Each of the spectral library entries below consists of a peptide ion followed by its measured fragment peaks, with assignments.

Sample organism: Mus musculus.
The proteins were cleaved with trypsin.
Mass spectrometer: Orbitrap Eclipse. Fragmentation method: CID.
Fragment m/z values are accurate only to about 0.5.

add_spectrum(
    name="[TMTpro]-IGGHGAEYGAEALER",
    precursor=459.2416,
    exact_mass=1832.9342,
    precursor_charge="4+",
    mz=[709.8,674.1,618.3,617.3,611.1,609.6,600.3,599.3,595.7,574.5,573.8,573.3,564.9,554.0,546.0,545.2,511.4,510.8,490.3,488.5,473.6,467.5,449.9,418.4,417.3,406.8,399.2,383.1,364.4,363.7,345.0,335.5,309.4,305.1,304.2,300.3,244.7,209.3,201.0,175.1],
    rel_int=[28,90,7,21,6,100,2,5,2,57,55,2,2,2,8,9,11,5,3,56,30,2,48,7,44,42,3,20,3,2,6,3,14,3,26,5,11,5,4,7],
    label=["b12(2+)","b11(2+)","y5 isotope","y5","","b10(2+)","","y5-H2O","","","b9(2+)","","b9-H2O(2+)","","","b8(2+)","","","","","","","","","y3","","","","","b5(2+)","","","y5(2+)","","y2","","y4(2+)","","","y1"]
)
P(correct): 98%

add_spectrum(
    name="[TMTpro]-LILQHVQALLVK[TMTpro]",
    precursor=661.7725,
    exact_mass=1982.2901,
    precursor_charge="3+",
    mz=[976.7,975.7,958.7,946.5,914.9,912.8,912.0,910.7,909.5,848.5,847.6,777.6,776.5,773.7,772.6,767.3,762.5,718.6,718.1,717.5,704.1,647.4,646.7,644.3,605.1,604.4,590.4,569.2,551.4,551.0,550.4,531.5,519.7,506.1,505.3,504.8,455.5,452.5,451.4,441.6],
    rel_int=[16,22,5,6,20,9,10,5,9,10,19,8,24,8,18,61,5,6,50,62,7,15,14,5,100,81,7,77,12,12,63,9,12,8,26,24,53,10,82,6],
    label=["y6 isotope","y6","y6-NH3","","","","","b5 isotope","b5","y5 isotope","y5","y4 isotope","y4","b4 isotope","b4","b11(2+)","","","","b10(2+)","","","","","","b8(2+)","","b7(2+)","","","y2","b2","","","b6(2+)","","b5(2+)","y1 isotope","y1",""]
)
P(correct): 99%